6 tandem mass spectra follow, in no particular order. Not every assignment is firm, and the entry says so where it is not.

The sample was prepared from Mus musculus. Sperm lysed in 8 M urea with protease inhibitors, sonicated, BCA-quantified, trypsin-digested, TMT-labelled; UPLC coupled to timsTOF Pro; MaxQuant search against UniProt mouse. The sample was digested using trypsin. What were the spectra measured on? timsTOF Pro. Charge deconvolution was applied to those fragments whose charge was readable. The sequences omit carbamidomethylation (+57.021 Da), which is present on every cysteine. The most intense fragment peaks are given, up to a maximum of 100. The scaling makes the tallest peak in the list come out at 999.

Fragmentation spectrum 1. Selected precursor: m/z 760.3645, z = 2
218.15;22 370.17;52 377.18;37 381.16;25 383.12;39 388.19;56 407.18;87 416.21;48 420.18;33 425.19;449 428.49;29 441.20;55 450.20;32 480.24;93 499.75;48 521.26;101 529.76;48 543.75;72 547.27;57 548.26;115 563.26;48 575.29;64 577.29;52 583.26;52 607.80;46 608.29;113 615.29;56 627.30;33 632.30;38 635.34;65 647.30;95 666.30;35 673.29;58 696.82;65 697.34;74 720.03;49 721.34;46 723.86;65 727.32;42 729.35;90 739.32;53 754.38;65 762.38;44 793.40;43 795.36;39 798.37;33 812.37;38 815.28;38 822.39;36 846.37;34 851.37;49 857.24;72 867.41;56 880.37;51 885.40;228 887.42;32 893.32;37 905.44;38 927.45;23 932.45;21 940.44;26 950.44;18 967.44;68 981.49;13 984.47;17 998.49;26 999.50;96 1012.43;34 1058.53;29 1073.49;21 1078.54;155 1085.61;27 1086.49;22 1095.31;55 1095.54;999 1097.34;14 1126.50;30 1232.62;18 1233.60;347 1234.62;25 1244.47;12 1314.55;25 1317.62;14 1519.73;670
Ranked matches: {"TWHPLSAEEGQHK": 0.99}
Explained peaks: 407.18 b3-H2O+, 425.19 b3+, 499.75 y9++, 607.80 y11-H2O++, 608.29 y11-NH3++, 627.30 internal PLSAEE, 635.34 b5+, 793.40 b7+, 798.37 y7+, 867.41 y8-H2O+, 885.40 y8+, 998.49 y9+, 1095.54 y10+, 1232.62 y11+, 1519.73 p+

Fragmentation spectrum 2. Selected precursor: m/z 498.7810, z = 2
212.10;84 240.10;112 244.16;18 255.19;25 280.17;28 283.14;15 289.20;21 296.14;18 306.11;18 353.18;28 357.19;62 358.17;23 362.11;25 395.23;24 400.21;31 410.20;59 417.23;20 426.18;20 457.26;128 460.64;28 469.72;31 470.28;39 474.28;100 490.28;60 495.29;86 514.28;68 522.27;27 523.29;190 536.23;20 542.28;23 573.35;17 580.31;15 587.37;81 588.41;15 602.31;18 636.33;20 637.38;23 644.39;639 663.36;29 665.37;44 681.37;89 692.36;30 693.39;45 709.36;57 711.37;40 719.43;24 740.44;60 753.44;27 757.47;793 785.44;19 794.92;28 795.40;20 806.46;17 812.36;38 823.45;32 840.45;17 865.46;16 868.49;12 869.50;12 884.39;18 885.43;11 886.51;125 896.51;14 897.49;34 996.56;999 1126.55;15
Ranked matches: {"QE(-h2o)LGLWLR": 0.45}
Explained peaks: 212.10 a2+, 240.10 b2+, 353.18 b3+, 357.19 internal GLW, 395.23 internal E(-h2o)LGL, 410.20 b4+, 457.26 y3-NH3+, 470.28 internal LGLW, 474.28 y3+, 495.29 a5+, 523.29 b5+, 587.37 y4+, 644.39 y5+, 681.37 a6+, 709.36 b6+, 740.44 y6-NH3+, 757.47 y6+, 868.49 y7+, 996.56 p+

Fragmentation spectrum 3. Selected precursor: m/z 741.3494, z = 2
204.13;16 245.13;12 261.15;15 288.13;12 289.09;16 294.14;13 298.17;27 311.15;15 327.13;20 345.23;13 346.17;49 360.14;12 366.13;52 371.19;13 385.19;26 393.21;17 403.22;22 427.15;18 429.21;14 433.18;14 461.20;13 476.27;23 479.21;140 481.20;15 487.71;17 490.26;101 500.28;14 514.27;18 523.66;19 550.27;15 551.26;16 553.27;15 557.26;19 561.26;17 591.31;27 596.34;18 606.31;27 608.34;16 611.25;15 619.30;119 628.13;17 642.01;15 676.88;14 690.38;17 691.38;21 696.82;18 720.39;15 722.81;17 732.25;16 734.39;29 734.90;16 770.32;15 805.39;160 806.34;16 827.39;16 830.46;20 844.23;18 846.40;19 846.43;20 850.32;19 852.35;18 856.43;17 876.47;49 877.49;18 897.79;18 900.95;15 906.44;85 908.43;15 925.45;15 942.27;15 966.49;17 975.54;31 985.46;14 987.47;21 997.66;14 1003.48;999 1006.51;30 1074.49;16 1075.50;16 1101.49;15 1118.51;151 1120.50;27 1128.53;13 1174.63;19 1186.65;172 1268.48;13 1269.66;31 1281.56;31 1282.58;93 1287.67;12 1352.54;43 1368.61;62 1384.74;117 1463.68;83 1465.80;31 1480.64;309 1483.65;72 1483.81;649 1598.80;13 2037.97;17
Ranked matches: {"LSYDPTWESLDR": 0.99}
Explained peaks: 346.17 b3-H2O+, 366.13 internal SYD, 385.19 internal PTW, 403.22 y3+, 461.20 b4-H2O+, 479.21 b4+, 490.26 y4+, 619.30 y5+, 805.39 y6+, 906.44 y7+, 985.46 y8-H2O+, 1003.48 y8+, 1101.49 y9-NH3+, 1118.51 y9+, 1281.56 y10+, 1368.61 y11+

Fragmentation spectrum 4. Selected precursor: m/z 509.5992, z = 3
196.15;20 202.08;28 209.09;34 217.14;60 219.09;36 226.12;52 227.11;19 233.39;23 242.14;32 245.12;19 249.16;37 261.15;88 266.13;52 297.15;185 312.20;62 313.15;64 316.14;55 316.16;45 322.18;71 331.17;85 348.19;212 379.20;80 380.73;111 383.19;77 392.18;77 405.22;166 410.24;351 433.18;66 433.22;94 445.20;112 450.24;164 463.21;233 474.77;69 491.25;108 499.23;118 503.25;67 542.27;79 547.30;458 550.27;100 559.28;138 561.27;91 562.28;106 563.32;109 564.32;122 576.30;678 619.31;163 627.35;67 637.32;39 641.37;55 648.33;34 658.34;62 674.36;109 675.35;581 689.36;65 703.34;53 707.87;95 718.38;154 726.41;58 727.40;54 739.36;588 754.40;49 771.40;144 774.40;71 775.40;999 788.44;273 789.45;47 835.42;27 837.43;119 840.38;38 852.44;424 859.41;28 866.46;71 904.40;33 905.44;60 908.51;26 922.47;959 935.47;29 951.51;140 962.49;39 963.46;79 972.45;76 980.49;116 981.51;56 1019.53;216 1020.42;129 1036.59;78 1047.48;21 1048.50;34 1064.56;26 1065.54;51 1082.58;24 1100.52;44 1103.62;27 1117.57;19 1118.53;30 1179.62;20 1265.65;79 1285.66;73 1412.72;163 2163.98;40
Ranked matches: {"PQAIHQLYLDSNK": 0.99}
Explained peaks: 261.15 y2+, 297.15 b3+, 348.19 y3+, 379.20 internal IHQ, 392.18 internal YLD, 410.24 b4+, 445.20 y4-H2O+, 450.24 internal QAIH, 463.21 y4+, 542.27 internal HQLY, 547.30 b5+, 559.28 y9++, 576.30 y5+, 658.34 b6-NH3+, 675.35 b6+, 739.36 y6+, 788.44 b7+, 835.42 y7-NH3+, 852.44 y7+, 951.51 b8+, 962.49 y8-H2O+, 963.46 y8-NH3+, 980.49 y8+, 1100.52 y9-NH3+, 1117.57 y9+, 1179.62 b10+, 1412.72 y12-NH3+

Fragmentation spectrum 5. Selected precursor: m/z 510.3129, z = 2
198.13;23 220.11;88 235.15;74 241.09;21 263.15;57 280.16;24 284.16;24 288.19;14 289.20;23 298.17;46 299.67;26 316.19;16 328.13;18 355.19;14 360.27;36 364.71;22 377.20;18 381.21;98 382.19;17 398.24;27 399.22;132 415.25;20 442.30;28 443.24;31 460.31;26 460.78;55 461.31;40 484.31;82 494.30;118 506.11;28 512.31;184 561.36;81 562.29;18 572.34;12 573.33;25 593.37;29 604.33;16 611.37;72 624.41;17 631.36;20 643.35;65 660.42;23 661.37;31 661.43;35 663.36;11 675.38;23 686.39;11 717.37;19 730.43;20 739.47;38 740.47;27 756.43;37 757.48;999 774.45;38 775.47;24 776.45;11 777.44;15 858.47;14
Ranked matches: {"(+26)-VHPVTTLVK": 0.60}
Explained peaks: 235.15 a2+, 263.15 b2+, 316.19 internal TTL, 399.22 internal PVTT, 415.25 internal VTTL, 442.30 y4-H2O+, 460.31 y4+, 512.31 internal PVTTL, 561.36 y5+, 611.37 internal PVTTLV, 643.35 b6-H2O+, 660.42 y6+, 661.37 b6+, 739.47 y7-H2O+, 740.47 y7-NH3+, 756.43 b7-H2O+, 757.48 y7+, 774.45 b7+

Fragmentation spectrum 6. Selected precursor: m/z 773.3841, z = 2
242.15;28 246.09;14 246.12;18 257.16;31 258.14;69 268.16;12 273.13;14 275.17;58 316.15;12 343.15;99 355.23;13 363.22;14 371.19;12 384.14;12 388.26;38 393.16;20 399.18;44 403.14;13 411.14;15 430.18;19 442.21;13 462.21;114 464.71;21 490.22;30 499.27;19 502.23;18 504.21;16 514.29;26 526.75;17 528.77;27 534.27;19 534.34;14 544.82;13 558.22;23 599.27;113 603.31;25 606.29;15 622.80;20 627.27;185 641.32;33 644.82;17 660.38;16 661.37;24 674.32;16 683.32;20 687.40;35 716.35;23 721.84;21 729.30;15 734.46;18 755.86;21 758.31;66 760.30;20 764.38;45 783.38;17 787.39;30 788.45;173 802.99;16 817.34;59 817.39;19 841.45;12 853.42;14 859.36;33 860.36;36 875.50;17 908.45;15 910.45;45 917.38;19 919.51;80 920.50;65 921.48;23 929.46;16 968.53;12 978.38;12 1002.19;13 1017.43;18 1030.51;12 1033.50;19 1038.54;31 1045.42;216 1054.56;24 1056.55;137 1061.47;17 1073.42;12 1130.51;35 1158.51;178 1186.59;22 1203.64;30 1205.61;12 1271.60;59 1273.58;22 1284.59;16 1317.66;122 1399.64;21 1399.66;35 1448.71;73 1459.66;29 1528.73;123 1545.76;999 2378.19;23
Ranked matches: {"PMNFHMTGELLQK": 0.99}
Explained peaks: 242.15 internal LQ, 246.09 internal MN, 257.16 y2-H2O+, 258.14 y2-NH3+, 275.17 y2+, 343.15 b3+, 355.23 internal LLQ, 388.26 y3+, 393.16 internal MNF, 399.18 internal NFH, 430.18 b7++, 462.21 a4+, 490.22 b4+, 528.77 y9++, 627.27 b5+, 687.40 y6+, 716.35 y12-NH3++, 758.31 b6+, 764.38 p-H2O++, 788.45 y7+, 859.36 b7+, 860.36 b7+ M+1, 919.51 y8+, 1017.43 a9+, 1038.54 y9-H2O+, 1045.42 b9+, 1056.55 y9+, 1130.51 a10+, 1158.51 b10+, 1186.59 y10-NH3+, 1203.64 y10+, 1271.60 b11+, 1317.66 y11+, 1399.66 b12+, 1448.71 y12+, 1545.76 p+